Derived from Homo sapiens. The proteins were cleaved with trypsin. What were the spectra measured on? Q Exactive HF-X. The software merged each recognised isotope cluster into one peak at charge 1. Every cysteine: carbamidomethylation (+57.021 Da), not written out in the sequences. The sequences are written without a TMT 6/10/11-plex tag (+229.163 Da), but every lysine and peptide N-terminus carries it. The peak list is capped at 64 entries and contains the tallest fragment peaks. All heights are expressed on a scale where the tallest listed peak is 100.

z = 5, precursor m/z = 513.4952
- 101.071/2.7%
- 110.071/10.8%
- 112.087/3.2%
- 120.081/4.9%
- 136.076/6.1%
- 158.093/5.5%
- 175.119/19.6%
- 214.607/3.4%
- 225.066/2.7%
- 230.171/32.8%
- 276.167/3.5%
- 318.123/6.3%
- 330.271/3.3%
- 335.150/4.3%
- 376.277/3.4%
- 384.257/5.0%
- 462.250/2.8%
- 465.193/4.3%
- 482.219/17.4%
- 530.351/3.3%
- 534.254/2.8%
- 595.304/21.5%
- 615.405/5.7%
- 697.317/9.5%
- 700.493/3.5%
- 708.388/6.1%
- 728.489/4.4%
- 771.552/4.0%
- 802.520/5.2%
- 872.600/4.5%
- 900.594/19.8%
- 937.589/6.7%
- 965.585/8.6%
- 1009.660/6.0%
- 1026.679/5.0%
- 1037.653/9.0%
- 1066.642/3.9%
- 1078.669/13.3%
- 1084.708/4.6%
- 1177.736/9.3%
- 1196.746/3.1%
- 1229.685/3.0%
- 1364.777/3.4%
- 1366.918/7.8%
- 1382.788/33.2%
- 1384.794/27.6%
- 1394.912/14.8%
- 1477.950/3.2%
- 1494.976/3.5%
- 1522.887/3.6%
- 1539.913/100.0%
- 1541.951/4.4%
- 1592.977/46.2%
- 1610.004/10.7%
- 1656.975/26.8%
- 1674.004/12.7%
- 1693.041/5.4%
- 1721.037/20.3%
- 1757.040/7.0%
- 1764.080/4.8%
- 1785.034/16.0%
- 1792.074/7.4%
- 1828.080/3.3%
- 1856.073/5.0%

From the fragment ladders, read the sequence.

With a charge of 5+, the precursor at m/z 513.4952 amounts to 2562.440 Da as a neutral molecule.

y series (read from the C-terminus; start 19.018, water plus a proton):
y1 175.119: +156.101 = R
y2 335.150: +160.031 = C(+57.02)
y3 482.219: +147.069 = F
y4 595.304: +113.085 = L/I
y5 708.388: +113.084 = L/I
Intact peptide (MH+) less the final y ion: 1855.06 = a stretch of undetermined residues

Starting from a proton (1.007), the b series reads from the N-terminus:
b? 771.552: +770.545 = a stretch of undetermined residues
b? 900.594: +129.042 = E
b? 1037.653: +137.059 = H
b? 1394.912: +357.259 = K(+229.16)
b? 1541.951: +147.039 = M(+15.99)
b? 1656.975: +115.024 = D
b? 1785.034: +128.059 = Q
b? 1856.073: +71.039 = A

So far the sequence reads <gap 770.545>EHKM[Oxidation]DQALLFCR, with masses in place of the unread parts. Mass does not tell L from I, so L stands for either.

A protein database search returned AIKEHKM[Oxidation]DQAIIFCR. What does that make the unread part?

- [TMT6plex]-AIK[TMT6plex]: calculated 770.542, observed 770.545
Whole peptide: calculated 2562.438 Da, measured 2562.440.

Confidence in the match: 99%
Assigned peaks: 175.12 = y1+; 335.15 = y2+; 482.22 = y3+; 595.30 = y4+; 708.39 = y5+; 771.55 = b3+; 900.59 = b4+; 1037.65 = b5+; 1394.91 = b6+; 1541.95 = b7+; 1656.98 = b8+; 1785.03 = b9+; 1856.07 = b10+; 158.09 = y1-NH3+; 318.12 = y2-NH3+; 465.19 = y3-NH3+; 1477.95 = b7-CH4SO+; 1592.98 = b8-CH4SO+; 1721.04 = b9-CH4SO+; 1792.07 = b10-CH4SO+; 872.60 = a4+; 1009.66 = a5+; 1366.92 = a6+; 1757.04 = a9+; 1828.08 = a10+; 101.07 = immonium Q; 110.07 = immonium H; 112.09 = immonium R-NH3; 120.08 = immonium F; 230.17 = tag ion